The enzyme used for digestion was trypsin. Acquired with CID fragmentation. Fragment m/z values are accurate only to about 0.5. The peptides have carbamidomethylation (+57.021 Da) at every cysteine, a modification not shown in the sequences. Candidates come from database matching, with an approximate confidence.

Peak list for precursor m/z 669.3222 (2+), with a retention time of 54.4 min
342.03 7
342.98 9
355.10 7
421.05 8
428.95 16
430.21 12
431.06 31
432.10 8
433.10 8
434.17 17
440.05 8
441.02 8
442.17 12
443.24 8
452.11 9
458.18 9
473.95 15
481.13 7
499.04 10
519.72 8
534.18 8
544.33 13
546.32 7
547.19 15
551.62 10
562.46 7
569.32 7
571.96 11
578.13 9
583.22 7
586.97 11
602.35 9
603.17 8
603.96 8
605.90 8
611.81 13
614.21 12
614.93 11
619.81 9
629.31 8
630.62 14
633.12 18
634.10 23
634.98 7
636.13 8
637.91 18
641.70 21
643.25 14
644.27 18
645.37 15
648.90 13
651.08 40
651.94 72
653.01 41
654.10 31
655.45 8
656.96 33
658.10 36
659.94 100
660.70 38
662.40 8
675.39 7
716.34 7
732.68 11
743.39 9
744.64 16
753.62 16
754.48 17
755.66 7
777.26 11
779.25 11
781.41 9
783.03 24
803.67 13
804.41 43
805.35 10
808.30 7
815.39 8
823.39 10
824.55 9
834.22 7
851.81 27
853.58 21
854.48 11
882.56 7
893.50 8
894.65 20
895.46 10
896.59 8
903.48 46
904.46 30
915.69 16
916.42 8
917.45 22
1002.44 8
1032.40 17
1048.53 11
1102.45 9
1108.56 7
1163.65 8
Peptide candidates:
  MSAMIEQLQMR (90%)
PTMs: none
Elemental formula: C54H96N16O17S3
Monoisotopic mass: 1336.6301 Da
Share of listed intensity explained: 17%
Assignments: b4 421.05 | y3 434.17 | b5 534.18 | y4 547.19 | y10²⁺ 603.96 | precursor-H2O²⁺ 659.94 | y5 675.39 | y6 804.41 | y6 iso1 805.35 | y7 917.45 | b9 1032.40 | y8 1048.53